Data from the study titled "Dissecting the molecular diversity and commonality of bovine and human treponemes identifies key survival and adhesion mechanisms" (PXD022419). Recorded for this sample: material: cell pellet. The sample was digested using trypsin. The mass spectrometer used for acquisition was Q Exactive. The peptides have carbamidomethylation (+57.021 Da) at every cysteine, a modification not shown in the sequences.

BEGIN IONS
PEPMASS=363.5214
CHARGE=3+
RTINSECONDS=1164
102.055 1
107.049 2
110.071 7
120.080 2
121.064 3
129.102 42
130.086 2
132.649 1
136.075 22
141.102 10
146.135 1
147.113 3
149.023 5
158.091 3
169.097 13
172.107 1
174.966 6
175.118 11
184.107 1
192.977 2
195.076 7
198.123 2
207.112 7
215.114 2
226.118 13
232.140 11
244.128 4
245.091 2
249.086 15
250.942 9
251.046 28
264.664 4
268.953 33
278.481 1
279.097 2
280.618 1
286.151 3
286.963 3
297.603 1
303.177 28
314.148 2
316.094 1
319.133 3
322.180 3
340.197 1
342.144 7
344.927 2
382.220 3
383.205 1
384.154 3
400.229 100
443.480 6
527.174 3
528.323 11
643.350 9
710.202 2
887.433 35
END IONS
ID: NPAYDKPAGR
Probability correct: 99%
Modified residues: none
Chemical formula: C47H73N15O15
Monoisotopic mass: 1087.5411 Da
Intensity explained: 51%
Cleavages seen: 6 of 9
Measured neutral mass: 1087.542 Da
Fragment annotation: 136.075 immonium Y; 141.102 int PA-CO; 158.091 y1-NH3; 169.097 int PA; 175.118 y1; 184.107 a2; 195.076 b2-NH3; 215.114 y2-NH3; 226.118 int PAG; 232.140 y2; 244.128 int DK; 264.664 y5++; 279.097 int YD; 286.151 y3-NH3; 303.177 y3; 322.180 y6++; 382.220 y4-H2O; 383.205 y4-NH3; 400.229 y4; 528.323 y5; 643.350 y6